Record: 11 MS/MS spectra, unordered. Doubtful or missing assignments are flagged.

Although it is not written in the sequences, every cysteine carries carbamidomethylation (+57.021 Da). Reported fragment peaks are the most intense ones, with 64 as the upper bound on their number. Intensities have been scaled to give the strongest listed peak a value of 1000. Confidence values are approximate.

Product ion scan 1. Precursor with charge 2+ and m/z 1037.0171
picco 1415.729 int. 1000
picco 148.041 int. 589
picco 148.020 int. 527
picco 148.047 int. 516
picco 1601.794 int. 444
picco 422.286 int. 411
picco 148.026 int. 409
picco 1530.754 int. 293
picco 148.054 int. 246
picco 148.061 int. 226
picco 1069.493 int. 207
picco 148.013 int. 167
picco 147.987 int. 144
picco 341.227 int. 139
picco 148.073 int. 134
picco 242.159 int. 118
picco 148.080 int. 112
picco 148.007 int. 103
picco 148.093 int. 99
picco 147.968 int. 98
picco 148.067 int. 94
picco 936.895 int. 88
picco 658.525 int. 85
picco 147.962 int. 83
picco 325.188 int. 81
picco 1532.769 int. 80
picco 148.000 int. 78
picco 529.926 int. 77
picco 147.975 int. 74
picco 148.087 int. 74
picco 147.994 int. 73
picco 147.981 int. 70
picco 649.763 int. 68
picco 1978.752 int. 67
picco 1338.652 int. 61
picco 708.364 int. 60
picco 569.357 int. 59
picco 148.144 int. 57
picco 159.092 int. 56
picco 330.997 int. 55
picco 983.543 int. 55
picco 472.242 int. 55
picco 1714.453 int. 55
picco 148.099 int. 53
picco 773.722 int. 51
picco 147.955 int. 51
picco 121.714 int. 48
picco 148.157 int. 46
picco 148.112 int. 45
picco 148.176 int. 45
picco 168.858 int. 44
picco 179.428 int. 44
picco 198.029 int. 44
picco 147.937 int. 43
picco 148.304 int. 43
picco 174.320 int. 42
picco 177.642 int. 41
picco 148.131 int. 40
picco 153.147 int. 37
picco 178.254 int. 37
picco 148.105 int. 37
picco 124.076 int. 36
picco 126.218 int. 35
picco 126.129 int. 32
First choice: AAESLADPTEYENLFPGLK(+8) (low)
Peak labels: 422.286 y4 | 569.357 y5 | 1415.729 y12 | 708.364 y12++ | 1530.754 y13 | 1601.794 y14 | 472.242 b5

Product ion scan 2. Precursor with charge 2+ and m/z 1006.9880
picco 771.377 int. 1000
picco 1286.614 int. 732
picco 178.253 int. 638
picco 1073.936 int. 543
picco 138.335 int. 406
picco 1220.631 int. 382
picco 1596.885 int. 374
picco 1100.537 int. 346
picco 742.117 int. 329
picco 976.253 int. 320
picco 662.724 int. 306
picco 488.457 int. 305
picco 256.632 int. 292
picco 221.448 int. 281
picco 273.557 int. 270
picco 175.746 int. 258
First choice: GAQVEEIWSLEPENFEK(+8) (low)
Peak labels: 771.377 y6 | 1100.537 y9 | 1286.614 y10

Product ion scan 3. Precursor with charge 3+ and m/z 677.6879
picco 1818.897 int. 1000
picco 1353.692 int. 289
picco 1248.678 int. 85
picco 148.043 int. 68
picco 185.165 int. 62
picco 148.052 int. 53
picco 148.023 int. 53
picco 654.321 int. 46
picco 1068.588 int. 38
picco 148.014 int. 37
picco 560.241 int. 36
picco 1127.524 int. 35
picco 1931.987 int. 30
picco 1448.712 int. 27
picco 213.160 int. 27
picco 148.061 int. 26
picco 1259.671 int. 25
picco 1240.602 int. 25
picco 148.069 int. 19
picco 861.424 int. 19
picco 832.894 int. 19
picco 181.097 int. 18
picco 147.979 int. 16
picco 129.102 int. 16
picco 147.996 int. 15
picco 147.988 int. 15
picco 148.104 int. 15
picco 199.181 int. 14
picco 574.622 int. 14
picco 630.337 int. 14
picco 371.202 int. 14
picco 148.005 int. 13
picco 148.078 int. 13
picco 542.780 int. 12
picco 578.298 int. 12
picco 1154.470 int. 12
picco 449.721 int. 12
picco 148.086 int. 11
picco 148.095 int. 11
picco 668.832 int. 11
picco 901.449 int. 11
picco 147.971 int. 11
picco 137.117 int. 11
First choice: VLPGMHHPIQMK(+8)PADSEK(+8) (high)
Peak labels: 371.202 y3 | 654.321 y6 | 1259.671 y11 | 630.337 y11++ | 861.424 y15++ | 574.622 y15+++ | 1818.897 y16 | 1931.987 y17 | 213.160 b2 | 137.117 y1-H2O | 185.165 a2 | 560.241 int PGMHH

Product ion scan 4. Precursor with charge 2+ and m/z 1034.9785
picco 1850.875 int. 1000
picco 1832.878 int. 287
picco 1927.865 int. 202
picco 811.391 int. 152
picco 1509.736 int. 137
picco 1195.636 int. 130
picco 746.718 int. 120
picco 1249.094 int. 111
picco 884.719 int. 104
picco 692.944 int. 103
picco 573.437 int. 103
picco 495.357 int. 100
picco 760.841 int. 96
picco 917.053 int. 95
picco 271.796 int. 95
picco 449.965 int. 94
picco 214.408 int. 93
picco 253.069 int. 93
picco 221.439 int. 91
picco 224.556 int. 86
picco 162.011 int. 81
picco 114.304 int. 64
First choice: MSPDEGQEELEEVQAELK(+8) (low)
Peak labels: 1195.636 y10 | 1509.736 y13 | 1850.875 y16 | 811.391 y14-NH3++ | 1832.878 y16-H2O

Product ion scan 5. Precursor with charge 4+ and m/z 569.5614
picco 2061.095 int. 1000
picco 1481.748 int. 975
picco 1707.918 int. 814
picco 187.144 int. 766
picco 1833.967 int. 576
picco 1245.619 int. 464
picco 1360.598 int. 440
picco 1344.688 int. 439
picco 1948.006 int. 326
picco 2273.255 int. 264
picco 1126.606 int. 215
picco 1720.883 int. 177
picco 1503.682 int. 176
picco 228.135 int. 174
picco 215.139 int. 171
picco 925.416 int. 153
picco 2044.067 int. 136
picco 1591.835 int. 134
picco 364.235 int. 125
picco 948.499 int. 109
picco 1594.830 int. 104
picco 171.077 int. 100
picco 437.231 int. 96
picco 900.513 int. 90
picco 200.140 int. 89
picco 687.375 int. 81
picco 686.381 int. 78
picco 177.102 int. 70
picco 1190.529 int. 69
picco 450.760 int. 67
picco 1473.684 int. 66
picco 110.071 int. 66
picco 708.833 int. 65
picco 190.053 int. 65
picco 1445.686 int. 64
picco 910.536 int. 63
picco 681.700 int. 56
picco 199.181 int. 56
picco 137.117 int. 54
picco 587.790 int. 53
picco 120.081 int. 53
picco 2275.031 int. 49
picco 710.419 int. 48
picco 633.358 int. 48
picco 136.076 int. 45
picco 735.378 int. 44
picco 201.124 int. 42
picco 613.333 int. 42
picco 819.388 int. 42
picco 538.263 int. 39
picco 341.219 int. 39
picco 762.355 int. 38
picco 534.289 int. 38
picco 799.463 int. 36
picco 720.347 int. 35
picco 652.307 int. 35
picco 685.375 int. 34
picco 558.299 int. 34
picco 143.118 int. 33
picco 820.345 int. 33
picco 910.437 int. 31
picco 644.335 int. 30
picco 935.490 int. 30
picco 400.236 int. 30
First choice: TILNLEAK(+8)EEPETIEEHK(+8)K(+8) (very high)
Peak labels: 686.381 y5 | 799.463 y6 | 400.236 y6++ | 900.513 y7 | 450.760 y7++ | 1126.606 y9 | 1591.835 y13 | 1720.883 y14 | 1833.967 y15 | 1948.006 y16 | 2061.095 y17 | 215.139 b2 | 137.117 y1-H2O | 2044.067 y17-NH3 | 187.144 a2 | 341.219 int ILN | 110.071 imm. H

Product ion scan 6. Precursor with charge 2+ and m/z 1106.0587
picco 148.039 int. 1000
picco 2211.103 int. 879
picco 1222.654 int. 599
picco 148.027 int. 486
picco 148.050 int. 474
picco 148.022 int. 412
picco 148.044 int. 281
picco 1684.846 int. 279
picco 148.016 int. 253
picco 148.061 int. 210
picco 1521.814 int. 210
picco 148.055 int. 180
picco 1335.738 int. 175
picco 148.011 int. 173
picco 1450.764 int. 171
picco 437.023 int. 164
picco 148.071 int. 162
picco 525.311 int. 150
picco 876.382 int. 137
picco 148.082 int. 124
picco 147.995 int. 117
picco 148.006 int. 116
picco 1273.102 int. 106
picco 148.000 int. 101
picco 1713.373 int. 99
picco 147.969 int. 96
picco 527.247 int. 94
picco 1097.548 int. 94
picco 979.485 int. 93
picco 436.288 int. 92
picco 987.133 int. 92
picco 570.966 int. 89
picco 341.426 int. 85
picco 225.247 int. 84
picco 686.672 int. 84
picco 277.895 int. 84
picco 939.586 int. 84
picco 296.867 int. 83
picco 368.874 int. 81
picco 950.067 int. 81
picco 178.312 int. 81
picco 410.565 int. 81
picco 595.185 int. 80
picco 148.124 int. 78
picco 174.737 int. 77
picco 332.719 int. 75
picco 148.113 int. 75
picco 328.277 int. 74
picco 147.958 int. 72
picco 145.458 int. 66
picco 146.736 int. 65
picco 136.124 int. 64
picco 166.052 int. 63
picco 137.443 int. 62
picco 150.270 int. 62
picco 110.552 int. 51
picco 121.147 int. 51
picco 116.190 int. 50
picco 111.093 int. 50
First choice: APQETYADIGGLDNQIQEIK(+8) (high)
Peak labels: 525.311 y4 | 1222.654 y11 | 1335.738 y12 | 1450.764 y13 | 1521.814 y14 | 1684.846 y15 | 527.247 b5 | 876.382 b8 | 1097.548 prec-NH3++ | 2211.103 prec

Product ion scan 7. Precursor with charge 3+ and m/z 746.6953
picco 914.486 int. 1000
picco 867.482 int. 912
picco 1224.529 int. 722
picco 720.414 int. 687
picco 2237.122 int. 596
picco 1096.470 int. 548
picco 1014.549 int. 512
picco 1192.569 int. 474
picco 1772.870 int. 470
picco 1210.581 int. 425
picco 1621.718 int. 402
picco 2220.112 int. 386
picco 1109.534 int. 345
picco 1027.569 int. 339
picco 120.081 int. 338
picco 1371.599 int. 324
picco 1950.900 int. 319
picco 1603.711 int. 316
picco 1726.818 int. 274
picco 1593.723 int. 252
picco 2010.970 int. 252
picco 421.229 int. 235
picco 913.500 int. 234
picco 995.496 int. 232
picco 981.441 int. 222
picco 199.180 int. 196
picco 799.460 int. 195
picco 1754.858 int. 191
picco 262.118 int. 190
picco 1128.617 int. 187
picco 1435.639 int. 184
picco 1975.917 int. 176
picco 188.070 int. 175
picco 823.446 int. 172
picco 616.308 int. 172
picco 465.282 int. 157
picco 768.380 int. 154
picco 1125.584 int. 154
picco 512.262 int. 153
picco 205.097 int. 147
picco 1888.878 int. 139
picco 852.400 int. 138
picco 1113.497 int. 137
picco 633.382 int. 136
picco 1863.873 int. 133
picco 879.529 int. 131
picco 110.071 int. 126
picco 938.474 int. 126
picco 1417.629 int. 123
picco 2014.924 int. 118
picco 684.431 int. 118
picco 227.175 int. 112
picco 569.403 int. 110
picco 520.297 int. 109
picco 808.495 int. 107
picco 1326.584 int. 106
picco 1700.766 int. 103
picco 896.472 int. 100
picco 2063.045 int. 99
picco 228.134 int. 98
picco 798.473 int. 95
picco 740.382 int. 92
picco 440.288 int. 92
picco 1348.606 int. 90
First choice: LNFHPDQEDQFFSLVHEK(+8) (very high)
Peak labels: 421.229 y3 | 520.297 y4 | 633.382 y5 | 720.414 y6 | 867.482 y7 | 1014.549 y8 | 1726.818 y14 | 1863.873 y15 | 228.134 b2 | 512.262 b4 | 852.400 b7 | 981.441 b8 | 1096.470 b9 | 1224.529 b10 | 1371.599 b11 | 1125.584 y9-NH3 | 1700.766 b14-H2O | 110.071 imm. H | 120.081 imm. F

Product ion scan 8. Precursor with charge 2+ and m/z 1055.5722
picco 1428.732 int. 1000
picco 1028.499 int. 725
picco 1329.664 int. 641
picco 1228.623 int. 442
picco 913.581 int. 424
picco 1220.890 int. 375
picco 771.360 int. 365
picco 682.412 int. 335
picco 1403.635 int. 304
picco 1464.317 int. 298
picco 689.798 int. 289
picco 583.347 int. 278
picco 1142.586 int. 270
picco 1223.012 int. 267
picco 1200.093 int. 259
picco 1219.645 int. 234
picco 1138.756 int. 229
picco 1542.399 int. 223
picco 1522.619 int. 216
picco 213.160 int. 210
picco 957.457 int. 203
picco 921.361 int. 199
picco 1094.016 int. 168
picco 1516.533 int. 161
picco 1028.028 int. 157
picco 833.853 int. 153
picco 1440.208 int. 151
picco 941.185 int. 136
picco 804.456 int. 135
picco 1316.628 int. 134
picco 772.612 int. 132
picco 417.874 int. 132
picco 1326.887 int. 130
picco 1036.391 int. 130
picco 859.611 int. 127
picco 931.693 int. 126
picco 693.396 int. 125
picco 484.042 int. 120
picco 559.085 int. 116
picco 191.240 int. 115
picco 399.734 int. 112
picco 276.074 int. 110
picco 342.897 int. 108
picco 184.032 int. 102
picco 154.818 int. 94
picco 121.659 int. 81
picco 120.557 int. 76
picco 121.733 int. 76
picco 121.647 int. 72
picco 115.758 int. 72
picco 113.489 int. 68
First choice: LVLEQVVTSIASVADTAEEK(+8) (high)
Peak labels: 771.360 y7 | 957.457 y9 | 1028.499 y10 | 1228.623 y12 | 1329.664 y13 | 1428.732 y14 | 213.160 b2 | 583.347 b5 | 682.412 b6

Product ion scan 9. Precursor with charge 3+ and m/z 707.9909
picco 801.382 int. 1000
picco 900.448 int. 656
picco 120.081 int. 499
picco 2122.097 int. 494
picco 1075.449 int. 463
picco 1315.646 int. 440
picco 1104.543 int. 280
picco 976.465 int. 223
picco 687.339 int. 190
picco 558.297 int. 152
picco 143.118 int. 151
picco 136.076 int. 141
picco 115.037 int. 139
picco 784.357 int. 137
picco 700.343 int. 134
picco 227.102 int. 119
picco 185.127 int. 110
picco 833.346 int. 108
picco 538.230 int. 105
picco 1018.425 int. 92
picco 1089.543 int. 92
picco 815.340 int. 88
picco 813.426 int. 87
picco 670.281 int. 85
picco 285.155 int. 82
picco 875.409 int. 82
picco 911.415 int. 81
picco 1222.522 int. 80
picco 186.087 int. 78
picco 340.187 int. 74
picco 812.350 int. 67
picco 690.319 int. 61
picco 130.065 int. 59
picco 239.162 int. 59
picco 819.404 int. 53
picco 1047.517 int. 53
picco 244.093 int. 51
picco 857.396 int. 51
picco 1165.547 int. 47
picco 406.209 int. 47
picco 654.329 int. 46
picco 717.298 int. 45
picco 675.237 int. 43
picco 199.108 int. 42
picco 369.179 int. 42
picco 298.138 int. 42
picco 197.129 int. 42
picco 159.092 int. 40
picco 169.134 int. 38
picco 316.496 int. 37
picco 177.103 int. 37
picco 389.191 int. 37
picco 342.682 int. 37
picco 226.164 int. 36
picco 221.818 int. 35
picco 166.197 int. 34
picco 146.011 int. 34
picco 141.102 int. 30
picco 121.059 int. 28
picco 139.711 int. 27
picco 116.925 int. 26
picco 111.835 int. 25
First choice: APEAWDYGQGFVNEEMIR(+10) (very high)
Peak labels: 185.127 y1 | 558.297 y4 | 687.339 y5 | 801.382 y6 | 900.448 y7 | 1047.517 y8 | 1104.543 y9 | 784.357 y13++ | 298.138 b3 | 369.179 b4 | 670.281 b6 | 833.346 b7 | 1018.425 b9 | 1075.449 b10 | 1222.522 b11 | 815.340 b7-H2O | 141.102 a2 | 186.087 int GQ | 199.108 int PE-CO | 227.102 int PE | 244.093 int NE | 120.081 imm. F | 136.076 imm. Y | 159.092 imm. W

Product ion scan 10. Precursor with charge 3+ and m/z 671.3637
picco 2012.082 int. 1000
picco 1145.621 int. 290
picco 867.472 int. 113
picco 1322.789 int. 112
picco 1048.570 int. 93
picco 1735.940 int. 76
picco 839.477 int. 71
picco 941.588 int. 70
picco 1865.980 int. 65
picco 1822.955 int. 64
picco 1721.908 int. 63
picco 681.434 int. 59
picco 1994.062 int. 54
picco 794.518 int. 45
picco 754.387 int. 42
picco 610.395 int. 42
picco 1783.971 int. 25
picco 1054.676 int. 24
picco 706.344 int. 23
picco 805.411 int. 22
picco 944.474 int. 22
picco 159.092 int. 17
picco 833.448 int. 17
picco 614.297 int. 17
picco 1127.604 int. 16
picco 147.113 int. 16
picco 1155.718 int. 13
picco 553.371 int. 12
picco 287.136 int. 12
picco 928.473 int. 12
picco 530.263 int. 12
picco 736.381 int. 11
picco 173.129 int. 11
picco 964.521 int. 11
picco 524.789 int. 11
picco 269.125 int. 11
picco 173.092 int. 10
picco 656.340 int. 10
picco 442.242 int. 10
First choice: VEGRPGASLPPLDLQALEK with a sodium ion in place of a proton (+21.982 Da); the site is not settled (low)
Peak labels: 147.113 y1 | 1048.570 y9 | 524.789 y9++ | 1145.621 y10 | 1783.971 y17 | 442.242 b4 | 754.387 b8 | 867.472 b9 | 964.521 b10 | 656.340 b13++ | 1865.980 b18 | 1127.604 y10-H2O | 736.381 b8-H2O | 839.477 a9 | 2012.082 prec

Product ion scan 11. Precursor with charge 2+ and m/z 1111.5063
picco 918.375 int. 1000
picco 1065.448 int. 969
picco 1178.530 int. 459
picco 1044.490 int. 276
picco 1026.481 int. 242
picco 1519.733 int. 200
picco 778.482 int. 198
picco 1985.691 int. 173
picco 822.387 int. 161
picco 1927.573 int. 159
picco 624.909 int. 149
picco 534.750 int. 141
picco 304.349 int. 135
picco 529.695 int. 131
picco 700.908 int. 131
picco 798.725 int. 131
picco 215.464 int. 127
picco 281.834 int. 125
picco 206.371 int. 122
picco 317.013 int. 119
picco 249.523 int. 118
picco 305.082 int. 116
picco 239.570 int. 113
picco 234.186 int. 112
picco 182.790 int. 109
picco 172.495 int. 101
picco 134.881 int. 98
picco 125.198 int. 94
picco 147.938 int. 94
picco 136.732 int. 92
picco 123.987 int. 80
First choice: TSGNVEDDLIIFPDDCEFK(+8) (low)
Peak labels: 918.375 y7 | 1065.448 y8 | 1178.530 y9 | 1519.733 y12 | 1044.490 b10 | 1026.481 b10-H2O

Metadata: The sample under study is from Homo sapiens. Jurkat-PD-1-OST cells mixed with SILAC heavy (Lys8/Arg10) Raji cells plus SEE, lysed in n-dodecyl-β-maltoside, Strep-Tactin affinity purification, trypsin digestion; Orbitrap Fusion Lumos HCD data-dependent acquisition. The digest was prepared with trypsin. Spectra from Orbitrap Fusion Lumos. Processing: isotope clusters collapsed and converted to charge 1; other peaks left as measured.